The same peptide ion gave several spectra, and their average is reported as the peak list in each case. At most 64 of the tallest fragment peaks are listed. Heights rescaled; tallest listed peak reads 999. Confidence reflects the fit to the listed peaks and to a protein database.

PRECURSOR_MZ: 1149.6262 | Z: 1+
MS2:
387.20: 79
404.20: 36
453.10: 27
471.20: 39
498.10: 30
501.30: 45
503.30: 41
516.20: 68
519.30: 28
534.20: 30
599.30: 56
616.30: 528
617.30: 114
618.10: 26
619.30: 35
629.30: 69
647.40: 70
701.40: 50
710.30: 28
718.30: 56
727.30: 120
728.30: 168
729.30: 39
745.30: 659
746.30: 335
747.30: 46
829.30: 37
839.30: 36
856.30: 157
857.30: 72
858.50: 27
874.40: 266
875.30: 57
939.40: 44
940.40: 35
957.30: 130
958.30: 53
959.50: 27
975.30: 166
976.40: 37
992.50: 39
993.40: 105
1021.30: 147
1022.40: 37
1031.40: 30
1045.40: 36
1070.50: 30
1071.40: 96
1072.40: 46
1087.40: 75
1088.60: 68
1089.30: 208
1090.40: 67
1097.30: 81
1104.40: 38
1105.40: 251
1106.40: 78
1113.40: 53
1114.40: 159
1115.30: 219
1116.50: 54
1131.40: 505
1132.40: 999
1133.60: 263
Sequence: KFEELVQTR, secure, 99%
Modifications: none
Elemental formula: C51H84N14O16
Calculated monoisotopic mass: 1148.6190 Da
Matched intensity: 42%
Residues the ladder does not order: F2-E3, L5-T8
Peaks accounted for:
- b4-H2O, 516.20
- y5, 616.30
- y5 13C, 617.30
- y6-H2O, 727.30
- b6-H2O, 728.30
- b6-H2O 13C, 729.30
- y6, 745.30
- b7-H2O or y7-H2O, 856.30
- b7 or y7, 874.40
- b8-H2O, 957.30
- b8-H2O 13C, 958.30
- b8, 975.30
- b8 13C, 976.40
- y8, 1021.30
- y8 13C, 1022.40
- precursor-H2O, 1131.40

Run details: Sample origin: Escherichia coli. Tandem mass spectra were obtained by CID. Fragment m/z values are accurate only to about 0.5.